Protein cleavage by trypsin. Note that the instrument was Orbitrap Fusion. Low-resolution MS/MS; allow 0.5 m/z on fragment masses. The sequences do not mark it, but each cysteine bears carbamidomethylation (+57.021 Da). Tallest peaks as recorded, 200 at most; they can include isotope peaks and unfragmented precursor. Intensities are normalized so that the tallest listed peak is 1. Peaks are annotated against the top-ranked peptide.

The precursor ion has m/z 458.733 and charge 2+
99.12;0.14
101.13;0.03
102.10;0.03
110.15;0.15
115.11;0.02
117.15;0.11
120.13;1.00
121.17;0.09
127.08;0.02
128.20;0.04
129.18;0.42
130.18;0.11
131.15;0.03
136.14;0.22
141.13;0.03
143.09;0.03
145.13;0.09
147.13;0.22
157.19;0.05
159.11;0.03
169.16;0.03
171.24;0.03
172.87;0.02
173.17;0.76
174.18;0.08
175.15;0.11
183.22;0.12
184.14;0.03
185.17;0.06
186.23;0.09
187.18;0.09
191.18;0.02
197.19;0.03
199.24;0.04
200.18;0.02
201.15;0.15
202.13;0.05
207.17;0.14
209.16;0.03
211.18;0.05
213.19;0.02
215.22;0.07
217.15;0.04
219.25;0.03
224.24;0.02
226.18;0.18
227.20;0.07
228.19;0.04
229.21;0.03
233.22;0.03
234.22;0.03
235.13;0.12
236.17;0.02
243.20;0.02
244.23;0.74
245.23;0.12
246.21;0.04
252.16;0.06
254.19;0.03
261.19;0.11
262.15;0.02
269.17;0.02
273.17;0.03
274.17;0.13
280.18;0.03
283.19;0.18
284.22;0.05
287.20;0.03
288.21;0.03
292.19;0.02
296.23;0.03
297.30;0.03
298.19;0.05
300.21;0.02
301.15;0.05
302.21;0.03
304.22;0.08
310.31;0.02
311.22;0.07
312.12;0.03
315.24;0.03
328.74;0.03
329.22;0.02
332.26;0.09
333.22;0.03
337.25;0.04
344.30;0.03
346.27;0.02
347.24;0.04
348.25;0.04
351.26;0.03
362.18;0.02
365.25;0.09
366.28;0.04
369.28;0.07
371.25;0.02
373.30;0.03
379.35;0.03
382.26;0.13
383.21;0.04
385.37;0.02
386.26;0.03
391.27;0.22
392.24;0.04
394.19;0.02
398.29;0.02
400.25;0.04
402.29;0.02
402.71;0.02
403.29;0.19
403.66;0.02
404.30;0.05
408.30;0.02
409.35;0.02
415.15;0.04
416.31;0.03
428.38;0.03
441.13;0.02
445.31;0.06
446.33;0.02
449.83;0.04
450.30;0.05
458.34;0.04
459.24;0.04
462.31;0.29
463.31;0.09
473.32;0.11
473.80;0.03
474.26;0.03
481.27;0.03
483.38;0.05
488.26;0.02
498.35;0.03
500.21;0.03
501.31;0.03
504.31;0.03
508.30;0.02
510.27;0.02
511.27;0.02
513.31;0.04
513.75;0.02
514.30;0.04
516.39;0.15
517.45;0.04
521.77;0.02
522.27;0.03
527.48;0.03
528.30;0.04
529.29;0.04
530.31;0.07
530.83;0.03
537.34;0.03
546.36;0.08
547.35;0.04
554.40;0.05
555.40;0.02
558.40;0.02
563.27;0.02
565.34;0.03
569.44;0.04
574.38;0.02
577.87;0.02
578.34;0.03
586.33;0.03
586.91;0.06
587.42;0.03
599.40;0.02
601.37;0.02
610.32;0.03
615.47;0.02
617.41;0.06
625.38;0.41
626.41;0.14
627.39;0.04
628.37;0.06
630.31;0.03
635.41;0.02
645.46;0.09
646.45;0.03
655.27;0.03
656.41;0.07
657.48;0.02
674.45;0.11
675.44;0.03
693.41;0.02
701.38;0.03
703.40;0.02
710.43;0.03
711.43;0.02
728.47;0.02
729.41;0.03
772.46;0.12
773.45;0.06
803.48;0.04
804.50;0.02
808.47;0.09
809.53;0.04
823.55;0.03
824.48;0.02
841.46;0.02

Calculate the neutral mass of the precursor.
It comes to 915.451 Da, via (m/z − 1.00728) × 2.

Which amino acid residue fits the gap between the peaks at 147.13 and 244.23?
The distance between the peaks is 97.10, which fits the residue mass of proline (P), 97.05.

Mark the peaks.
y1 = 147.13, y2 = 244.23, y3 = 391.27, y4 = 462.31, y5 = 625.38, y6 = 772.46, b2 = 145.13, b3 = 292.19, y1-H2O = 129.18, y2-H2O = 226.18, b2-H2O = 127.08, b3-H2O = 274.17, b5-H2O = 508.30, a2 = 117.15, imm. F = 120.13, imm. Y = 136.14, y3 isotope = 392.24, y4 isotope = 463.31, y5 isotope = 626.41, y6 isotope = 773.45

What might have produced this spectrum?
GSFYAFPK
Confidence: 0.99